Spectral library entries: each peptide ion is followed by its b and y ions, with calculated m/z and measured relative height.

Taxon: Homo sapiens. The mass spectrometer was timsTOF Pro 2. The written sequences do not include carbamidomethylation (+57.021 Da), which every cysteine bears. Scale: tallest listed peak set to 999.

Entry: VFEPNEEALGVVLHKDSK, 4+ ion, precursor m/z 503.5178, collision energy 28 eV
548.330	999 "y10(2+)",
491.788	776 "y9(2+)",
364.208	429 "y6(2+)",
583.848	388 "y11(2+)",
477.267	355 "y4",
614.326	281 "y5",
982.568	264 "y9",
648.370	190 "y12(2+)",
727.410	182 "y6",
826.478	91 "y7",
376.187	83 "b3"

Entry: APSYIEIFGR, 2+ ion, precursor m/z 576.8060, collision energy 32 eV
734.420	999 "y6",
379.209	731 "y3",
621.336	608 "y5",
256.129	579 "b3",
984.515	478 "y8",
492.293	463 "y4",
661.319	427 "b6",
1081.568	304 "y9",
978.493	282 "b9",
897.483	239 "y7",
532.277	217 "b5",
419.193	116 "b4"

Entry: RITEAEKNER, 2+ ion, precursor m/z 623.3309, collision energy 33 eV
546.299	999 "y4",
700.362	770 "b6",
976.469	728 "y8",
500.283	541 "b4",
828.457	520 "b7",
875.422	520 "y7",
1089.553	479 "y9",
1071.543	208 "b9"

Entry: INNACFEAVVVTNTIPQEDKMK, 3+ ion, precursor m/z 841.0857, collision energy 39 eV
406.248	999 "y3",
438.218	999 "y7(2+)",
1147.561	799 "y20(2+)",
1090.540	599 "y19(2+)",
875.429	588 "y7",
1203.604	455 "y10",
1217.598	377 "b11",
988.513	322 "y8",
975.006	266 "y17(2+)",
1118.530	255 "b10",
1055.021	222 "y18(2+)",
778.376	122 "y6"

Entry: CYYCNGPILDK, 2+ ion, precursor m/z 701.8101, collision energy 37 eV
262.140	999 "y2",
756.425	923 "y7",
642.382	867 "y6",
487.165	829 "b3",
1079.519	829 "y9",
375.224	452 "y3",
916.456	434 "y8",
818.260	396 "b6",
324.101	207 "b2"

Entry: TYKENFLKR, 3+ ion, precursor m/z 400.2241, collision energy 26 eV
563.366	999 "y4",
416.298	885 "y3",
467.777	699 "y7(2+)",
806.452	599 "y6",
403.730	585 "y6(2+)",
522.256	528 "b4",
303.214	471 "y2",
677.409	371 "y5",
934.547	371 "y7",
636.299	300 "b5",
393.213	143 "b3"

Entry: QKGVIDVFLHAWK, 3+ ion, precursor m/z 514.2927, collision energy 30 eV
404.229	999 "y3",
541.288	838 "y4",
641.362	749 "b6",
1015.536	720 "y8",
654.372	661 "y5",
271.148	588 "y4(2+)",
314.182	514 "b3",
508.272	411 "y8(2+)",
706.906	353 "y12(2+)",
1000.583	353 "b9",
801.441	338 "y6",
333.192	323 "y2"

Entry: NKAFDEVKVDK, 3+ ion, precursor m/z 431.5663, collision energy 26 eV
588.372	999 "y5",
717.414	878 "y6",
705.320	772 "b6",
490.258	726 "y8(2+)",
832.441	651 "y7",
489.303	620 "y4",
262.140	469 "y2",
979.509	409 "y8",
461.251	363 "b4"

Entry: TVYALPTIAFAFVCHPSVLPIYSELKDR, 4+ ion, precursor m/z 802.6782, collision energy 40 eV
1120.600	999 "y9",
1231.649	901 "y21(2+)",
435.224	842 "b4",
1175.107	842 "y20(2+)",
1282.172	783 "y22(2+)",
560.803	568 "y9(2+)",
364.187	529 "b3",
1066.054	431 "y18(2+)",
1330.699	411 "y23(2+)",
531.325	196 "y4",
1233.684	196 "y10",
1516.837	196 "y13"

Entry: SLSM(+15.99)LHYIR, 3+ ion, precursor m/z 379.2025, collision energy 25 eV
451.266	999 "y3",
588.325	768 "y4",
343.171	480 "b6(2+)",
435.191	394 "b4",
288.203	375 "y2",
424.726	259 "y6(2+)",
468.242	240 "y7(2+)",
548.275	221 "b5"

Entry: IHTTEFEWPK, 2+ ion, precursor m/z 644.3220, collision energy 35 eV
244.166	999 "y2",
430.245	767 "y3",
559.287	755 "y4",
1037.494	534 "y8",
858.399	523 "b7",
251.150	372 "b2"

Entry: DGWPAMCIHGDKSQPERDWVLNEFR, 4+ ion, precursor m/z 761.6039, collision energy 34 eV
322.187	999 "y2",
838.413	881 "y13(2+)",
283.140	823 "y4(2+)",
1057.014	705 "y17(2+)",
1193.572	676 "y19(2+)",
902.460	573 "y14(2+)",
359.135	397 "b3",
565.273	367 "y4",
988.485	367 "y16(2+)",
1113.556	353 "y18(2+)",
682.341	162 "y10(2+)"

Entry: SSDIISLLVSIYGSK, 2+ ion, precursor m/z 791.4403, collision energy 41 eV
1066.614	999 "y10",
603.298	819 "b6",
516.266	650 "b5",
1179.698	650 "y11",
403.182	566 "b4",
454.230	445 "y4",
866.498	373 "y8",
290.098	169 "b3",
1292.782	120 "y12"

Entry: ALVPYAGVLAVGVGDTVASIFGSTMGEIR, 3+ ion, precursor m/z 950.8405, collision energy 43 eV
474.267	999 "y4",
997.477	869 "y9",
793.387	753 "y7",
706.355	688 "y6",
955.561	532 "b10",
1110.561	506 "y10",
771.440	441 "b8",
898.946	415 "y18(2+)",
850.409	389 "y8",
615.350	311 "b6",
1197.593	311 "y11",
672.372	285 "b7",
1268.630	156 "y12",
417.246	143 "y3",
1111.651	143 "b12",
605.308	130 "y5",
1367.699	130 "y13",
1483.816	130 "b16"